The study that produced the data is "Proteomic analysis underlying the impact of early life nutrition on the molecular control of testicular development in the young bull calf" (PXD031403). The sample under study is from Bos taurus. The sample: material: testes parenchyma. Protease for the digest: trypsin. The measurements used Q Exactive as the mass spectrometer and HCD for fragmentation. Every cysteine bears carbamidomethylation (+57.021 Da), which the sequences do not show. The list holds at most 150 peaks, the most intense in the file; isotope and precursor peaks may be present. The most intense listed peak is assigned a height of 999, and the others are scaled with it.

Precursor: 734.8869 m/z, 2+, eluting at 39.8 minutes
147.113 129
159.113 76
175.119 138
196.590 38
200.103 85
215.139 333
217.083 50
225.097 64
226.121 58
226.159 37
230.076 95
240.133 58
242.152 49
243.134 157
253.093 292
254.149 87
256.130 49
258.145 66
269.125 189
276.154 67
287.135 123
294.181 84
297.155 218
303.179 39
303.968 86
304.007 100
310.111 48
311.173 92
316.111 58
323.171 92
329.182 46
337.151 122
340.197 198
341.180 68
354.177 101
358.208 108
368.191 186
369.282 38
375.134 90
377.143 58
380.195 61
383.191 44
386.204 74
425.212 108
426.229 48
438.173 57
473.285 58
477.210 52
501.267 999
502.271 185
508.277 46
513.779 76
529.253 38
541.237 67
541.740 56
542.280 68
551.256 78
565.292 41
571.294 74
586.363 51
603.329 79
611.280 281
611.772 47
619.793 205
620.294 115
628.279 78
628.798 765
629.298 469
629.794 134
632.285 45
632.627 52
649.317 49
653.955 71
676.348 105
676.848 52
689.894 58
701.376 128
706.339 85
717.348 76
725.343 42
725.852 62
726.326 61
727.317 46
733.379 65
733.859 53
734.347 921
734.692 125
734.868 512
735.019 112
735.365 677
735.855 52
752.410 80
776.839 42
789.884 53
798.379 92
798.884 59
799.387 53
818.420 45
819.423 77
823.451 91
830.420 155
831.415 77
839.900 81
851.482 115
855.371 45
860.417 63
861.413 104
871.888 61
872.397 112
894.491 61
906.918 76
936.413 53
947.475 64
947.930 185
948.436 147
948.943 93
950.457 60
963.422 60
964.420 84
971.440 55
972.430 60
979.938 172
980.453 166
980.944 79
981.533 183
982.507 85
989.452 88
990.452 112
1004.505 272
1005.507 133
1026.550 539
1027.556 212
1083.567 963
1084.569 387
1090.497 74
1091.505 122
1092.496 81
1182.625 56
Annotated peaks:
147.11: y1
276.15: y2
501.27: y4
701.38: y6
830.42: y7
1026.55: y9
513.78: y9++
1083.57: y10
542.28: y10++
1182.63: y11
200.10: b3
287.14: b4
386.20: b5
258.15: y2-H2O
269.13: b4-H2O
368.19: b5-H2O
425.21: b6-H2O
358.21: a5
254.15: int(VGP)
341.18: int(SVGP)
383.19: int(GPVE)
502.27: y4 13C
1027.56: y9 13C
1084.57: y10 13C
Top hit: AGASVGPVETVPQEK
Probability: 0.99
Calculated mass: 1467.7569 Da
Precursor error: +1.6 ppm
Matched intensity: 28%
Bond coverage: 9 of 14
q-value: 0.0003
From protein: Protein 4.1 (EPB41L2, A0A3Q1LWK1)
Location: 845-859
Organism: Bos taurus
Peptide ends: one end was not made by the enzyme